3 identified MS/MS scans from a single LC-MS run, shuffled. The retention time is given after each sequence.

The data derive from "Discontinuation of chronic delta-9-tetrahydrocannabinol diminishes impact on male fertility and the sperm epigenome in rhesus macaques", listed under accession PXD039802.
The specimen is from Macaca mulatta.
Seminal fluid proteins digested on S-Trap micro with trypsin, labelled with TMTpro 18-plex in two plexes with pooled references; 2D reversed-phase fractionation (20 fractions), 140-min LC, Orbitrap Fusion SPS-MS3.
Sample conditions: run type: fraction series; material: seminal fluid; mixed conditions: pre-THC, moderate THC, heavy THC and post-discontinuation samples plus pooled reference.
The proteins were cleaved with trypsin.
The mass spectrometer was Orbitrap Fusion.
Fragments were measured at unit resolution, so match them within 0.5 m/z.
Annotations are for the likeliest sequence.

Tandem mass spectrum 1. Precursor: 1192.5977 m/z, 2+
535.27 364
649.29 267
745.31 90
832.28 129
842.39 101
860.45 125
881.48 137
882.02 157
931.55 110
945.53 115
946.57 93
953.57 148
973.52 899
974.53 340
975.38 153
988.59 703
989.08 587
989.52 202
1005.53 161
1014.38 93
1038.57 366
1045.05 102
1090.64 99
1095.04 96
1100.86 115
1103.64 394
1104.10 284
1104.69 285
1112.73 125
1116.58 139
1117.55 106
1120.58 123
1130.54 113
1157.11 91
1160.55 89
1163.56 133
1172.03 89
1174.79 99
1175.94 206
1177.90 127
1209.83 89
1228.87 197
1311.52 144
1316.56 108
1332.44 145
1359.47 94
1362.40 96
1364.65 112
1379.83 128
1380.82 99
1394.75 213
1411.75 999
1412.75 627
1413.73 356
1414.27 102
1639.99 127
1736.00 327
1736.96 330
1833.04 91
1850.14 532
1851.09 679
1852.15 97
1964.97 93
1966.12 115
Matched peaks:
1005.53: y(8)
1411.75: y(12)
1736.00: y(15) +PNL
1850.14: y(16) +N
1964.97: y(17) +D
535.27: b(2) +[TMTpro]-DD
649.29: b(3) +N
860.45: b(5) +PN
973.52: b(6) +L
1379.83: b(10)
881.48: b(13)(2+) +RPE
1103.64: b(17)(2+)
1394.75: y(12)-17
842.39: b(5)-18
945.53: a(6)
1833.04: y(16)-17 or a(14)
974.53: b(6) iso1
1380.82: b(10) iso1
1412.75: y(12) iso1
1736.96: y(15) iso1
1851.09: y(16) iso1
1966.12: y(17) iso1
Call: [TMTpro]-DDNPNLPPLVRPEVDVMC[Carbamidomethyl], near certain
Eluted at 97.2 min

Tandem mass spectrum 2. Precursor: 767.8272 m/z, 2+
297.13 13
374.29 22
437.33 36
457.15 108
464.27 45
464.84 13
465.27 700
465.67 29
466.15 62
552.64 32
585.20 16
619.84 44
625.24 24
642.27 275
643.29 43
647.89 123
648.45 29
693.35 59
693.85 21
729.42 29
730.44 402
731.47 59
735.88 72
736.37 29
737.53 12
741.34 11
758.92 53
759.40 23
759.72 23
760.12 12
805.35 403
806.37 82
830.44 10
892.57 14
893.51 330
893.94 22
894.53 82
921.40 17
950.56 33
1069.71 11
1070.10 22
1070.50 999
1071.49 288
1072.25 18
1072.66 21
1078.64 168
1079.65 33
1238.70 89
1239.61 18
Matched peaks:
297.13: y(2) +M[Oxidation]M
457.15: y(3) +C[Carbamidomethyl]
585.20: y(4) +Q
642.27: y(5) +G
805.35: y(6) +Y
1070.50: y(9) +PPA
465.27: b(1) +[TMTpro]-C[Carbamidomethyl]
730.44: b(4) +PPA
893.51: b(5) +Y
950.56: b(6) +G
1078.64: b(7) +Q
1238.70: b(8) +C[Carbamidomethyl]
625.24: y(5)-17
437.33: a(1)
758.92: p-18(2+)
643.29: y(5) iso1
731.47: b(4) iso1
806.37: y(6) iso1
1071.49: y(9) iso1
1079.65: b(7) iso1
1239.61: b(8) iso1
Call: [TMTpro]-C[Carbamidomethyl]PPAYGQC[Carbamidomethyl]M[Oxidation]M, very likely; alternatively [TMTpro]-C[Carbamidomethyl]PPAYGQC[Carbamidomethyl]MM[Oxidation], long shot
Eluted at 58.5 min

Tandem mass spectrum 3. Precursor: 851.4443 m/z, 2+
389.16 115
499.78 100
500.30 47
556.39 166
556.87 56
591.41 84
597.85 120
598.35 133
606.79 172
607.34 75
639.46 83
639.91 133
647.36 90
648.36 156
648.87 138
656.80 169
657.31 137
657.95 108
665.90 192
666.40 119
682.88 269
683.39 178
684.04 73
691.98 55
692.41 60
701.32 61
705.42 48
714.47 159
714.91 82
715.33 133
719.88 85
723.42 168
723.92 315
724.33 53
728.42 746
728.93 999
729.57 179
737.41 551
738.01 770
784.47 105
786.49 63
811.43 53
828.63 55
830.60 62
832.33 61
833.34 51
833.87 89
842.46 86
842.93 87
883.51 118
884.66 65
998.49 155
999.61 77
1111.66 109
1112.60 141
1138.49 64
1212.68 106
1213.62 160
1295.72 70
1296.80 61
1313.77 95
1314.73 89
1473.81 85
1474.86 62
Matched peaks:
389.16: y(3) +C[Carbamidomethyl]PL
591.41: y(5) +TT
647.36: b(4)
784.47: b(5) +H
883.51: b(6) +V
998.49: b(7) +D
499.78: b(7)(2+)
1111.66: b(8) +L
556.39: b(8)(2+)
1212.68: b(9) +T
606.79: b(9)(2+)
1313.77: b(10) +T
657.31: b(10)(2+)
1473.81: b(11) +C[Carbamidomethyl]
737.41: b(11)(2+)
1295.72: b(10)-18
728.42: b(11)-18(2+)
842.46: p-18(2+)
884.66: b(6) iso1
999.61: b(7) iso1
1296.80: b(10)-18 iso1
1314.73: b(10) iso1
1474.86: b(11) iso1
Call: [TMTpro]-VAGDHVDLTTC[Carbamidomethyl]PL, near certain
Eluted at 74.8 min